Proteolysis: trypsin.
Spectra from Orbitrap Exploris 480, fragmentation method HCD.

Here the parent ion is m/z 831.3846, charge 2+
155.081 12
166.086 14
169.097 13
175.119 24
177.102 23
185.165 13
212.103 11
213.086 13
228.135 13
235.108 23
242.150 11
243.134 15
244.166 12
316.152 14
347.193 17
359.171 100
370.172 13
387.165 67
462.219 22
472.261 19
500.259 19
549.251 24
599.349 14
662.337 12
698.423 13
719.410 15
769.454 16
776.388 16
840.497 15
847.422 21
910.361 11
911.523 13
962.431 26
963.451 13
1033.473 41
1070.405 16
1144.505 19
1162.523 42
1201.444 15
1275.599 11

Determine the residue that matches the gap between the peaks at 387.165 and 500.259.
The two peaks differ by 113.094; this matches leucine or isoleucine (L/I), residue mass 113.084.

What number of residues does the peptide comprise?
The peptide is 16 residues long.

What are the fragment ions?
y3 at 347.193 | y4 at 462.219 | y5 at 549.251 | y6 at 662.337 | y7 at 776.388 | y8 at 847.422 | y9 at 962.431 | y10 at 1033.473 | y11 at 1162.523 | y12 at 1275.599 | b4 at 387.165 | b5 at 500.259 | y11-H2O at 1144.505 | a2 at 155.081 | a3 at 212.103 | a4 at 359.171 | internal NL at 228.135 | internal IE at 243.134 | internal LSD at 316.152

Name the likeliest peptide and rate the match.
(pyro)-QAGFIEADANLSDAEK
Assignment confidence: secure, 99%

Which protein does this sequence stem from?
Protein translocase subunit SecA (secA, Q1LIN6), residues 525 to 540.

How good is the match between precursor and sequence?
By calculation the m/z is 831.3863, which means an error of -2.0 ppm.

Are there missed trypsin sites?
Zero.

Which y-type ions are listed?
y3, y4, y5, y6, y7, y8, y9, y10, y11 and y12.